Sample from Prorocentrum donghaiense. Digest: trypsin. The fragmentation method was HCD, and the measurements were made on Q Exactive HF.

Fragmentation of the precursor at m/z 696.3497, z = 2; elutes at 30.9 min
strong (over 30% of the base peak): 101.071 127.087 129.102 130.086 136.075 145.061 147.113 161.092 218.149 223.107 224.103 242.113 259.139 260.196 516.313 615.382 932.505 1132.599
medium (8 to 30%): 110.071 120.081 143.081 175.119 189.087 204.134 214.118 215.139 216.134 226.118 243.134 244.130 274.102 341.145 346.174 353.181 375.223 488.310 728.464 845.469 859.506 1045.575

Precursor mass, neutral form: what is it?
1390.685 Da, i.e. (m/z − 1.00728) × 2.

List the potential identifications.
1. TSDGVSGNSVLDLK, 90%

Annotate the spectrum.
m/z 147.113: y1 +K
m/z 260.196: y2 +L
m/z 375.223: y3 +D
m/z 488.310: y4 +L
m/z 845.469: y8
m/z 932.505: y9 +S
m/z 189.087: b2 +TS
m/z 129.102: y1-H2O
m/z 130.086: y1-NH3
m/z 161.092: a2
m/z 226.118: GVS-H2O internal
m/z 244.130: GVS internal

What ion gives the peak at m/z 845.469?
That's y8 at m/z 845.469, in other words the last 8 residues (GNSVLDLK), charge 1+.

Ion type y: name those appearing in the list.
y1, y2, y3, y4, y8 and y9.